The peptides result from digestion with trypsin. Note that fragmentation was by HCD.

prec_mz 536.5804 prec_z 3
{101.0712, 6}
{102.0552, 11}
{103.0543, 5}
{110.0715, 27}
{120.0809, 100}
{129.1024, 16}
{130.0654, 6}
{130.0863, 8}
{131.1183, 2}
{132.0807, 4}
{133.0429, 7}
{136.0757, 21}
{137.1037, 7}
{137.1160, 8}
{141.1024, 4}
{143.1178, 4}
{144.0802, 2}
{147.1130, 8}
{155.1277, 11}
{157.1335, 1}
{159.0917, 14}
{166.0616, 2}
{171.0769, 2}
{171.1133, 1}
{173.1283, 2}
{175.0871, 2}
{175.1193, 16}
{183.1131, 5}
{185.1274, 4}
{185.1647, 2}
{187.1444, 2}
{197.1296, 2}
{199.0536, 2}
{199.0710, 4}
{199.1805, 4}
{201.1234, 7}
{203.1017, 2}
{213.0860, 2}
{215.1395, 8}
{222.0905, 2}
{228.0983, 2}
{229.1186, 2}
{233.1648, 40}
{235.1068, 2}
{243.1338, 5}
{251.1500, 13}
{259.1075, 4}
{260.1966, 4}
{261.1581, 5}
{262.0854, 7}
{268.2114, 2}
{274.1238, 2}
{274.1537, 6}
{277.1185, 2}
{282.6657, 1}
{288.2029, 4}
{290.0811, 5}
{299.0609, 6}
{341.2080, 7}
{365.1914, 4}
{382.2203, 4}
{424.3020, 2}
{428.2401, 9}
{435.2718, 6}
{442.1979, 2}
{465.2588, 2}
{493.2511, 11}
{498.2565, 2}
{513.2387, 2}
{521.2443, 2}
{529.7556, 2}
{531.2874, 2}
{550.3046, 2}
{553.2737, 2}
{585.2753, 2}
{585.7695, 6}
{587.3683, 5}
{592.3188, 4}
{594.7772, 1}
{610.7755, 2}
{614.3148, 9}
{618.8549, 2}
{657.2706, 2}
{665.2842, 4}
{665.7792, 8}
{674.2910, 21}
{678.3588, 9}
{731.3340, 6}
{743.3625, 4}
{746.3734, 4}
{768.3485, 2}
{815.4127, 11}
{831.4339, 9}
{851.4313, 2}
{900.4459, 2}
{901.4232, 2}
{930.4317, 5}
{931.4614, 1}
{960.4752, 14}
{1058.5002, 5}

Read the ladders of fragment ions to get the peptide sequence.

The precursor's neutral mass is 1606.719 Da, given m/z 536.5804 and charge 3+.

Reading from the C-terminal end, the y series starts at water plus a proton (19.018):
y1 175.1193: +156.1015 = R
y2 288.2029: +113.0836 = L/I
y3 435.2718: +147.0689 = F
y4 550.3046: +115.0328 = tentatively D
y5 678.3588: +128.0542 = Q
y6 815.4127: +137.0539 = H
y7 930.4317: +115.0190 = D
y8 1058.5002: +128.0685 = Q
From the last y ion up to MH+: 549.23 = a gap of unknown composition

From these steps alone: <gap 549.23>QDHQ<gap 115.0328>FLR. L = Leu or Ile.

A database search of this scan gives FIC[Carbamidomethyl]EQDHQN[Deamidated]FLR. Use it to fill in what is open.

FIC[Carbamidomethyl]E accounts for the 549.23 gap (calc. 549.226).
N[Deamidated] accounts for the 115.0328 gap (calc. 115.027).
Total: 1606.720 Da calculated, 1606.719 Da from the precursor.

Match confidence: 0.85
Other candidates: FIC[Carbamidomethyl]EQDHQ[Deamidated]NFLR | 0.15
Fragment ions (top candidate):
| m/z | ion |
|---|---|
| 101.07 | imm. Q |
| 102.06 | imm. E |
| 110.07 | imm. H |
| 120.08 | imm. F |
| 133.04 | imm. C(cam) |
| 175.12 | y1 |
| 233.16 | a2 |
| 261.16 | b2 |
| 262.09 | int. C[Carbamidomethyl]E-CO |
| 274.12 | int. IC[Carbamidomethyl] |
| 288.20 | y2 |
| 290.08 | int. C[Carbamidomethyl]E |
| 435.27 | y3 |
| 521.24 | y8-NH3^2 |
| 529.76 | y8^2 |
| 550.30 | y4 |
| 585.28 | y9-H2O^2 |
| 585.77 | y9-NH3^2 |
| 665.28 | y10-H2O^2 |
| 665.78 | y10-NH3^2 |
| 674.29 | y10^2 |
| 678.36 | y5 |
| 815.41 | y6 |
| 930.43 | y7 |
| 1058.50 | y8 |